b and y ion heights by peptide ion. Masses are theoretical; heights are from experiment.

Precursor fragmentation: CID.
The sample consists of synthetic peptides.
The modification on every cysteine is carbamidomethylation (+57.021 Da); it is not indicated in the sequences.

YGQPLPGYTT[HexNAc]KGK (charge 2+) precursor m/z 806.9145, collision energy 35
349.15(2) "b_3"
559.29(3) "b_5"
632.84(3) "y_10^2"
696.87(4) "y_11^2"
705.35(100) "b_11^2"
1054.54(7) "y_8"
1264.68(5) "y_10"
1409.69(15) "b_11"

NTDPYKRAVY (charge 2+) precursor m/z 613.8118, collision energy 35
182.08(6) "y_1"
216.10(21) "b_2"
281.15(3) "y_2"
331.12(10) "b_3"
400.23(2) "y_6^2"
448.75(100) "y_7^2"
473.74(10) "b_8^2"
506.27(39) "y_8^2"
508.29(18) "y_4"
523.27(53) "b_9^2"
556.79(19) "y_9^2"
591.24(11) "b_5"
636.38(8) "y_5"
799.45(5) "y_6"
875.44(2) "b_7"
896.50(76) "y_7"
946.47(3) "b_8"
1011.53(15) "y_8"
1045.54(10) "b_9"

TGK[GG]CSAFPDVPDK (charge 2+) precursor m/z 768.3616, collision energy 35
262.14(4) "y_2"
359.19(71) "y_3"
360.16(7) "b_6^2"
401.21(16) "b_3"
409.21(1) "y_7^2"
458.26(38) "y_4"
488.24(3) "y_9^2"
539.73(8) "b_9^2"
561.24(13) "b_4"
568.26(2) "y_10^2"
573.29(6) "y_5"
589.27(4) "b_10^2"
648.28(5) "b_5"
670.34(100) "y_6"
689.33(18) "y_11^2"
695.31(10) "b_12^2"
717.84(7) "y_12^2"
719.31(24) "b_6"
817.41(28) "y_7"
866.38(65) "b_7"
888.45(7) "y_8"
963.44(3) "b_8"
975.48(16) "y_9"
1078.46(27) "b_9"
1135.51(27) "y_10"
1177.53(92) "b_10"
1274.58(2) "b_11"
1377.65(1) "y_11"
1389.61(8) "b_12"

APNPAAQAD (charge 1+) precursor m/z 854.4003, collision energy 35
283.14(2) "b_3"
333.14(2) "y_3"
380.19(5) "b_4"
404.18(3) "y_4"
451.23(15) "b_5"
522.27(34) "b_6"
572.27(100) "y_6"
650.33(71) "b_7"
686.31(25) "y_7"
721.36(68) "b_8"
783.36(6) "y_8"

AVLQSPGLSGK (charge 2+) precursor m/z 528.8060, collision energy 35
171.11(9) "b_2"
204.13(2) "y_2"
284.20(12) "b_3"
291.17(9) "y_3"
387.21(2) "y_8^2"
412.26(11) "b_4"
443.75(100) "y_9^2"
493.29(3) "y_10^2"
499.29(10) "b_5"
558.32(21) "y_6"
645.36(47) "y_7"
766.45(6) "b_8"
773.42(30) "y_8"
853.48(4) "b_9"
886.50(23) "y_9"

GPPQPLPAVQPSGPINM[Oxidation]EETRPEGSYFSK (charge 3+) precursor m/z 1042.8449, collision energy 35
380.19(5) "b_4"
586.29(1) "y_10^2"
590.33(6) "b_6"
688.33(2) "y_6"
758.42(2) "b_8"
857.49(4) "b_9"
902.41(1) "y_15^2"
914.43(3) "y_8"
950.94(2) "y_16^2"
979.45(4) "y_17^2"
985.55(8) "b_10"
1071.49(13) "y_19^2"
1135.52(5) "y_20^2"
1171.57(2) "y_10"
1185.06(3) "y_21^2"
1220.10(1) "b_23^2"
1220.58(3) "y_22^2"
1269.10(51) "y_23^2"
1300.62(1) "y_11"
1325.64(4) "y_24^2"
1374.17(100) "y_25^2"
1429.66(8) "y_12"
1438.20(2) "y_26^2"
1447.19(2) "b_27^2"
1486.73(32) "y_27^2"
1490.71(1) "b_28^2"

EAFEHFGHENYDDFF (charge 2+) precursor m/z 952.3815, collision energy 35
313.15(17) "y_2"
428.18(9) "y_3"
599.75(2) "b_10^2"
614.26(4) "b_5"
681.28(6) "b_11^2"
706.27(4) "y_5"
738.79(17) "b_12^2"
761.33(6) "b_6"
778.81(4) "y_12^2"
796.31(87) "b_13^2"
818.35(4) "b_7"
820.31(4) "y_6"
852.34(13) "y_13^2"
869.84(100) "b_14^2"
887.86(15) "y_14^2"
1084.45(11) "b_9"
1086.42(2) "y_8"
1143.44(6) "y_9"
1198.49(9) "b_10"
1290.51(9) "y_10"
1361.55(9) "b_11"
1427.57(6) "y_11"
1476.58(4) "b_12"
1591.61(4) "b_13"

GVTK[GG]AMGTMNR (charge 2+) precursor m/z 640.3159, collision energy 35
258.14(3) "b_3"
286.16(6) "b_5^2"
289.16(8) "y_2"
420.20(17) "y_3"
500.28(15) "b_4"
511.75(30) "y_8^2"
521.25(19) "y_4"
553.26(17) "b_10^2"
562.27(100) "y_9^2"
571.32(24) "b_5"
578.27(73) "y_5"
611.81(8) "y_10^2"
702.36(39) "b_6"
709.31(57) "y_6"
759.38(9) "b_7"
780.35(60) "y_7"
860.43(9) "b_8"
991.47(9) "b_9"
1022.49(7) "y_8"
1105.51(5) "b_10"
1123.53(2) "y_9"